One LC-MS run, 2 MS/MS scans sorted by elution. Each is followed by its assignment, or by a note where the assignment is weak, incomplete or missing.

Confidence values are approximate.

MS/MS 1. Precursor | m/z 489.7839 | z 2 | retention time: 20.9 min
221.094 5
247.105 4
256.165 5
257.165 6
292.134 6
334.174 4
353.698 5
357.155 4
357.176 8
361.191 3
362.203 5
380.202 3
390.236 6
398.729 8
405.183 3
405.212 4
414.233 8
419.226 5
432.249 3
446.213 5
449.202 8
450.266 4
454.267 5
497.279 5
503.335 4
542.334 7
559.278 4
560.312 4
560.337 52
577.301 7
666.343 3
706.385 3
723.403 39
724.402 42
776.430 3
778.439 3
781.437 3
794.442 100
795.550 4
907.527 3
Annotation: y(7) (794.442) | y(5) (560.337) | y(6) (723.403) | internal GLDK (414.233) | internal YGLD (449.202) | y(5)-H2O (542.334) | y(3) (390.236) | y(6)²⁺ (362.203) | y(6)-NH3²⁺ (353.698) | b(4) (419.226) | y(8)²⁺ (454.267) | b(3) (256.165) | internal LAYG (405.212) | internal YGL (334.174) | y(8) (907.527) | y(6)-NH3 (706.385) | y(7)-H2O (776.430)
What it could be: {"ALAYGLDKK": "99%"}
Calculated monoisotopic mass: 977.5546 Da
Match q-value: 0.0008
Protein match: Chaperone protein DnaK (dnaK, A5FGL1)
Neutral mass: 977.553 Da
Residues the ladder does not order: G5-L6, D7-K9

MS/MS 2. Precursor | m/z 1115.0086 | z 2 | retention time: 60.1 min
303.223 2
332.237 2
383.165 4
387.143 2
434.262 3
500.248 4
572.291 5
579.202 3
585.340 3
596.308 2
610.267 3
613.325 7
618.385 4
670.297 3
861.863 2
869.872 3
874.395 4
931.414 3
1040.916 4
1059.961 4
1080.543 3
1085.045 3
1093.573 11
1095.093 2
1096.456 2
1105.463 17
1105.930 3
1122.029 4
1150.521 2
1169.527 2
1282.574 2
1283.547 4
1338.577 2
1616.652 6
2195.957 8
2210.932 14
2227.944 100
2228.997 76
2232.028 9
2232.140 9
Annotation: prec (2228.997) | b(7) (613.325) | y(15) (1616.652) | b(6) (500.248) | y(6) (618.385) | b(5)-H2O (383.165) | b(9)-NH3 (874.395) | y(4) (434.262) | b(10)-NH3 (931.414) | b(7)-NH3 (596.308) | y(13) (1338.577)
What it could be: {"NGASAVIDYGN(deam)GDC(cam)DTLASVTK": "50%", "none of these": "50%"}
Neutral mass: 2228.003 Da

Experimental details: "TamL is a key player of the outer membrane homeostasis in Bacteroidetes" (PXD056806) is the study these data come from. organism=Flavobacterium johnsoniae. Recorded for this sample: medium: CYE medium. Digested with trypsin. Tandem mass spectra were obtained on timsTOF Pro.